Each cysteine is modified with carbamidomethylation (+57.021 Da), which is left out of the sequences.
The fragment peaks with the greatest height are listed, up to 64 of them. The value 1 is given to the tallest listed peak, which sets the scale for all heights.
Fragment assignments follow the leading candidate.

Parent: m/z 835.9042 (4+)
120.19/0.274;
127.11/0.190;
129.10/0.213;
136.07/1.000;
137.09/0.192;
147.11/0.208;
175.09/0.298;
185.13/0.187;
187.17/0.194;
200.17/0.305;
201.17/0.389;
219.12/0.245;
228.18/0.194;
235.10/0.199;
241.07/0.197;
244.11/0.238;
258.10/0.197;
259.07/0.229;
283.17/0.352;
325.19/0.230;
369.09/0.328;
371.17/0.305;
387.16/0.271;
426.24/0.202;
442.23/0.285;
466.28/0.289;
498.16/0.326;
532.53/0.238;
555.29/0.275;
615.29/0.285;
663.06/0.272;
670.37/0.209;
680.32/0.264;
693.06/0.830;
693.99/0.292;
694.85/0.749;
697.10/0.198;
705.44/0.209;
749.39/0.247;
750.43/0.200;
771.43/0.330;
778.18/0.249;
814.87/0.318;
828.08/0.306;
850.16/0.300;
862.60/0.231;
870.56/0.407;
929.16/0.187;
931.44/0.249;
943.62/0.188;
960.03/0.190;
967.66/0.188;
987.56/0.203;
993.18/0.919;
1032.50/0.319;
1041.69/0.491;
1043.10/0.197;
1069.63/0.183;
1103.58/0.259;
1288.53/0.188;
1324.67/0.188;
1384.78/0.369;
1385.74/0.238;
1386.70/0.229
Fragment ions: 147.11: y1 | 466.28: y4 | 680.32: y6 | 987.56: y9 | 1384.78: y12 | 693.06: y12^2 | 749.39: y13^2 | 870.56: y16^2 | 694.85: y19^3 | 1069.63: y20^2 | 187.17: b2 | 258.10: b3 | 387.16: b4 | 850.16: b23^3 | 129.10: y1-H2O | 228.18: y2-H2O | 369.09: b4-H2O | 498.16: b5-H2O | 828.08: b15-H2O^2 | 778.18: b7 or y14^2 | 120.19: imm(F) | 136.07: imm(Y) | 1385.74: y12 13C
Assignment: EGAEEYVFYDGPPFANGLPHYGHLLTGYVK [secure, 99%]
Chemical formula: C158H218N36O45 | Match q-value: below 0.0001 | Protein: Isoleucine--tRNA ligase (ileS, A0QX46) | Position in protein: 37-66

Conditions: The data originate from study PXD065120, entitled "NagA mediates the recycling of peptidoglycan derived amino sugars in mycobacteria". Sample organism: Mycolicibacterium smegmatis. The protease here was trypsin. What were the spectra measured on? Orbitrap Fusion. Low-resolution MS/MS; allow 0.5 m/z on fragment masses.